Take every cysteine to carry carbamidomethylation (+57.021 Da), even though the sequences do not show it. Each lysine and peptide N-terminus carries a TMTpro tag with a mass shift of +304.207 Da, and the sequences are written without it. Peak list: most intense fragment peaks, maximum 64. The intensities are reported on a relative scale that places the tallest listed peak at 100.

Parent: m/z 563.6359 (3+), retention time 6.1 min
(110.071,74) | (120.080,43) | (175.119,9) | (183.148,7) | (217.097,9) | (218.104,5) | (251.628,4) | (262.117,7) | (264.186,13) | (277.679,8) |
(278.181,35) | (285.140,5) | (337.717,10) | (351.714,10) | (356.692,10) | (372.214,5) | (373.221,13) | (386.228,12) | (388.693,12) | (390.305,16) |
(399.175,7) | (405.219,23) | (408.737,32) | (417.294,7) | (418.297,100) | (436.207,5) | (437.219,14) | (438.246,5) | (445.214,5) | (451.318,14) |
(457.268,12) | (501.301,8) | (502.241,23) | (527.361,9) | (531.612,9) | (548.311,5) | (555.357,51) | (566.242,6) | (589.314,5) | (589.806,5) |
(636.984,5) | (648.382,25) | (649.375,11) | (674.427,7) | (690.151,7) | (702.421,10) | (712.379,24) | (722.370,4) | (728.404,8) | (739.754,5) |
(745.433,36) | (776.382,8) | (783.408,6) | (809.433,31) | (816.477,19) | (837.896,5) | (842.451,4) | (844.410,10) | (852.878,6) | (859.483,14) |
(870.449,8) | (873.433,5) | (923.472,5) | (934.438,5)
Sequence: IHFNPPLPM(+15.99)M(+15.99)R
Certainty: near certain
Modified residues: oxidation on M9 and oxidation on M10
Elemental formula: C70[13C]7H122N18[15N]2O18S2
Calculated monoisotopic mass: 1687.8863 Da
Bonds covered: 7 of 10
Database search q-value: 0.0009
From protein: Amine oxidase [flavin-containing] B (MAOB, P27338)
Residues the ladder does not order: P6-L7, P8-M10
Peak assignments:
m/z 110.071: immonium H
m/z 120.080: immonium F
m/z 175.119: y1
m/z 262.117: internal FN
m/z 278.181: b2^2
m/z 351.714: b3^2
m/z 356.692: y6-CH4SO^2
m/z 388.693: y6^2
m/z 390.305: a1
m/z 399.175: internal HFN
m/z 405.219: y7-CH4SO^2
m/z 408.737: b4^2
m/z 418.297: b1
m/z 437.219: y7^2
m/z 457.268: b5^2
m/z 502.241: y4-CH4SO
m/z 527.361: a2
m/z 555.357: b2
m/z 566.242: y4
m/z 674.427: a3
m/z 702.421: b3
m/z 712.379: y6-CH4SO
m/z 776.382: y6
m/z 809.433: y7-CH4SO
m/z 816.477: b4
m/z 873.433: y7
m/z 923.472: y8-CH4SO

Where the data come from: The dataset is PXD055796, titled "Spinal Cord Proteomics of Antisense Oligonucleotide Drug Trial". In terms of species, the sample is from Homo sapiens. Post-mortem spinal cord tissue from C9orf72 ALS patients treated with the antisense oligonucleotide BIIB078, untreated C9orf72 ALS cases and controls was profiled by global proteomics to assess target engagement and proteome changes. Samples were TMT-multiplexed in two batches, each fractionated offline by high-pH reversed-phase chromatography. Conditions of this sample: run type: fraction series; material: spinal cord tissue; extract: high-pH reversed-phase peptide fraction; fraction: 25. The protease here was trypsin. Spectra were recorded on Orbitrap Astral using HCD fragmentation.